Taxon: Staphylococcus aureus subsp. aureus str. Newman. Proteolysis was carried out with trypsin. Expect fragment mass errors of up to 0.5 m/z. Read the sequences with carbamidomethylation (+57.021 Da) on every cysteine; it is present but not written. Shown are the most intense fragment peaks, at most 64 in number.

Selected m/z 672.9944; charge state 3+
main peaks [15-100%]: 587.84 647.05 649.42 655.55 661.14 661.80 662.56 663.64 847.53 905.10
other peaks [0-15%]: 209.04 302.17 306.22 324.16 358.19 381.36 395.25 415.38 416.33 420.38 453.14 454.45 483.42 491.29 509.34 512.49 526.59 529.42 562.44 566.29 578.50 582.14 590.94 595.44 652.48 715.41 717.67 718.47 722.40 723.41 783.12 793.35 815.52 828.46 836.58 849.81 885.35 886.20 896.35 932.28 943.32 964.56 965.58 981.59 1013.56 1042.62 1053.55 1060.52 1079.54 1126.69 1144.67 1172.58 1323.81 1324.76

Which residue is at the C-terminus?
K, that is, lysine.

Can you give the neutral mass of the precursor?
In daltons, 2015.961, from (m/z − 1.00728) × 3.

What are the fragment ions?
715.41 y6, 828.46 y7, 483.42 y8^2+, 1079.54 y9, 1323.81 y11, 783.12 y13^2+, 847.53 y14^2+, 905.10 y15^2+, 649.42 y16^3+, 209.04 b2, 324.16 b3, 453.14 b4, 566.29 b5, 526.59 b9^2+, 595.44 b10^2+, 964.56 y16-H2O^2+, 717.67 y12-H2O^2+ or y12-NH3^2+, 896.35 y15-H2O^2+ or y15-NH3^2+, 1324.76 y11 M+1

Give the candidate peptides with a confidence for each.
AHDEIQPFNHLDLNSMK(+8.01), 99%

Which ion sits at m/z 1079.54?
m/z 1079.54 is assigned as y9, that is, the last 9 residues (NHLDLNSMK), charge 1+.

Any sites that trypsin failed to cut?
Count: 0.